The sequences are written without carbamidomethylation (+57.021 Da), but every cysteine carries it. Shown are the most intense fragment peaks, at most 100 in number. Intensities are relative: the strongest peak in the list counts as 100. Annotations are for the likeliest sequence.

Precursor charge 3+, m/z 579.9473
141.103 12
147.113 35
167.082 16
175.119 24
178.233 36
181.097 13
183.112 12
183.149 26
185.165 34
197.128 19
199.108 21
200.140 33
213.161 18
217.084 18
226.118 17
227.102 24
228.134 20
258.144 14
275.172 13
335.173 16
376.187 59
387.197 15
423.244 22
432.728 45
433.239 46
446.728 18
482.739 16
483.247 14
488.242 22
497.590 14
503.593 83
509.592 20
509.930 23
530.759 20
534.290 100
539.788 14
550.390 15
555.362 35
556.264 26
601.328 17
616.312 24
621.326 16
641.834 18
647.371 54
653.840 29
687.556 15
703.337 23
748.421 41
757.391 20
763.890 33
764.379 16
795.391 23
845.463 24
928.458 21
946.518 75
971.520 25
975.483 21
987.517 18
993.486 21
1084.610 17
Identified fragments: y1 (147.113), y2 (275.172), y4 (433.239), y5 (534.290), y6 (647.371), y7 (748.421), y8 (845.463), y8²⁺ (423.244), b5 (556.264), y2-NH3 (258.144), y10-H3PO4 (971.520), y11-H3PO4 (1084.610), y15-H3PO4²⁺ (763.890), b8-H3PO4 (795.391), b10-H3PO4 (993.486), a2 (183.149)
First choice: IPESELGS[Phospho]PTLTSAQK
Assignment confidence: probable, 95%
Runners-up: n/a
PTMs: phosphorylation on S8
Mass error: -1.9 ppm
Explained intensity: 33%
Bonds covered: 8 of 15
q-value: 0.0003
Source protein: Tetratricopeptide repeat, ankyrin repeat and coiled-coil containing 2 (Tanc2, A0A140LJD2)
Organism: Mus musculus
Observed mass: 1736.820 Da
Order not fixed by the main ion series: I1-E5, L6-S8, S13-A14

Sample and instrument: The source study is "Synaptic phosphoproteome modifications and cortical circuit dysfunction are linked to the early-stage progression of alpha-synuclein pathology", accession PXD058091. Derived from Mus musculus. Peptides were produced with trypsin as the protease. MS instrument: Orbitrap Fusion Lumos | fragmentation: HCD.